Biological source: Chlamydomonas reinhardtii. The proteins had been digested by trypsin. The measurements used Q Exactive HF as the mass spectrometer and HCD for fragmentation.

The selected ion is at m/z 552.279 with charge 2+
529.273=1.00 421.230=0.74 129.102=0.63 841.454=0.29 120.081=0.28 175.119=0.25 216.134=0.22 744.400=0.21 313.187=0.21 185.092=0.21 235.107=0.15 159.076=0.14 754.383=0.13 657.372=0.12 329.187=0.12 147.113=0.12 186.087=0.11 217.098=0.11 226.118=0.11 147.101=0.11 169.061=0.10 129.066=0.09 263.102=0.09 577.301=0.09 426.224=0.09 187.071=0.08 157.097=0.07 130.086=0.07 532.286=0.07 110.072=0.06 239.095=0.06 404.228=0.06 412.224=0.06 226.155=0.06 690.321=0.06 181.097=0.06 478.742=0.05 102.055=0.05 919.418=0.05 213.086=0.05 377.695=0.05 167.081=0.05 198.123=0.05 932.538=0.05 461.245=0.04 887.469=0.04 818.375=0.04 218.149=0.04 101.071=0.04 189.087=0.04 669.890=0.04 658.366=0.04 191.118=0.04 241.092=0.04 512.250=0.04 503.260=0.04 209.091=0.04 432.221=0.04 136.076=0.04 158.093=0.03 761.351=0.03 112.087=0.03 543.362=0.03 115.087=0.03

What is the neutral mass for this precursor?
1102.543 Da, which is the difference m/z − 1.00728 multiplied by 2.

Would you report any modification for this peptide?
None to report.

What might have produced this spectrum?
FDPSKPAGER
Confidence: 0.99
Lower-ranked matches: -

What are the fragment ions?
175.119 (y1+) | 432.221 (y4+) | 529.273 (y5+) | 657.372 (y6+) | 329.187 (y6++) | 744.400 (y7+) | 841.454 (y8+) | 421.230 (y8++) | 478.742 (y9++) | 263.102 (b2+) | 158.093 (y1-NH3+) | 512.250 (y5-NH3+) | 412.224 (y8-H2O++) | 235.107 (a2+) | 101.071 (int(AG-CO)) | 129.066 (int(AG)) | 157.097 (int(PS-CO)) | 159.076 (int(GE-CO)) | 167.081 (int(PS-H2O)) | 169.061 (int(GE-H2O)) | 185.092 (int(PS)) | 187.071 (int(GE)) | 198.123 (int(SK-H2O)) | 213.086 (int(DP)) | 216.134 (int(SK)) | 226.118 (int(PAG)) | 226.155 (int(KP)) | 313.187 (int(PSK)) | 102.055 (imm E) | 112.087 (imm R-NH3) | 120.081 (imm F)

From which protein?
5'-nucleotidase (CHLRE_03g180600v5, A0A2K3DXR8), residues 450 to 459.